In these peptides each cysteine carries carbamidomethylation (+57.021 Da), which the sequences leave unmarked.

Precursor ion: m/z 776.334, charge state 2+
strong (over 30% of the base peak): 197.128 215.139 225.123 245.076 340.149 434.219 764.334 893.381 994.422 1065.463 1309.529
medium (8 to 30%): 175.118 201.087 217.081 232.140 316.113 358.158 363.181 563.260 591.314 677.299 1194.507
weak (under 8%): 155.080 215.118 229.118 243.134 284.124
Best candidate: ELDEATESNEAMGR
Reliability: very high
Alternative assignments: none
Mods: none; Molecular formula: C60H98N18O28S; Calculated mass: 1550.6519 Da; Explained intensity: 91%; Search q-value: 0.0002; Source protein: Myosin-11 (MYH11, P35749); Protein positions: 1906-1919; Species: Homo sapiens; Order taken from the database: E1-L2
Peak assignments:
175.118,y1
232.140,y2
363.181,y3
434.219,y4
563.260,y5
677.299,y6
764.334,y7
893.381,y8
994.422,y9
1065.463,y10
1194.507,y11
1309.529,y12
243.134,b2
358.158,b3
215.118,y2-NH3
225.123,b2-H2O
340.149,b3-H2O
215.139,a2
201.087,internal EA
217.081,internal ES
229.118,internal LD
245.076,internal DE
316.113,internal DEA

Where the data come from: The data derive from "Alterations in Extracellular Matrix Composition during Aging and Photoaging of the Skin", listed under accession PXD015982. The sample comes from Homo sapiens. The study examines how intrinsic aging and photoaging change the proteomic composition of the human dermal extracellular matrix. Skin from six donors in two groups (likely young and aged) was sampled at the hip, the inner arm (sun-protected) and the forearm (sun-exposed). Each sample was split into sequential cellular, soluble ECM and insoluble ECM fractions, which were analysed separately. Proteolysis: trypsin. The experiment used LTQ Orbitrap Velos as its mass spectrometer.